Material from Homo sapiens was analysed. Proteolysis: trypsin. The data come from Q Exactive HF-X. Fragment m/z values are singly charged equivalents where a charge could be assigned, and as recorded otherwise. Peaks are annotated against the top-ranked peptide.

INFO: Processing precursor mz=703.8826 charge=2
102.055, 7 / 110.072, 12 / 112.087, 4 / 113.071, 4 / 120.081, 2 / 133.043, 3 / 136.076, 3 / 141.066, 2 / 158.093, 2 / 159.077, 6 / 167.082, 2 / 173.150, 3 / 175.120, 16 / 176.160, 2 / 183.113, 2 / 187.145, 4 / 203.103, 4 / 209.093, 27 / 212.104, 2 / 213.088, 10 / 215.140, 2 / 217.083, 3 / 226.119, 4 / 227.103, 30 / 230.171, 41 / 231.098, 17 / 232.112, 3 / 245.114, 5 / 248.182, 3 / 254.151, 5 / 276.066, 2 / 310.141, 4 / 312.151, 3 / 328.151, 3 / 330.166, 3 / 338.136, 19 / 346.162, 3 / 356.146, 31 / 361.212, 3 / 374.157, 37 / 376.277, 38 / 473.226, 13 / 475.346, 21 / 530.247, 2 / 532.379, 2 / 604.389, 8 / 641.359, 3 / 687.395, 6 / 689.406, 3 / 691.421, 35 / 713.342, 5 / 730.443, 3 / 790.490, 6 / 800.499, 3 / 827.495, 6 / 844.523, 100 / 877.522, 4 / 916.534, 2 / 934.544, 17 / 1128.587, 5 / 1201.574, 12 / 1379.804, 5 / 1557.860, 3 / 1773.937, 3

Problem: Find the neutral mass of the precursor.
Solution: 1405.751 Da, i.e. (m/z − 1.00728) × 2.

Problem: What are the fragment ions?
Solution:
376.277	y(1)
475.346	y(2)
604.389	y(3)
691.421	y(4)
790.490	y(5)
877.522	y(6)
934.544	y(7)
245.114	b(2)
374.157	b(3)
473.226	b(4)
530.247	b(5)
916.534	y(7)-H2O
227.103	b(2)-H2O
356.146	b(3)-H2O
346.162	a(3)
330.166	int TEV
102.055	imm(E)
230.171	cleaved tag

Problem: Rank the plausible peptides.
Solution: (ac)-TTEVGSVSEVK(tmt) [0.99]

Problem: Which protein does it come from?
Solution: Band 4.1-like protein 2 (EPB41L2, O43491), residues 2 to 12.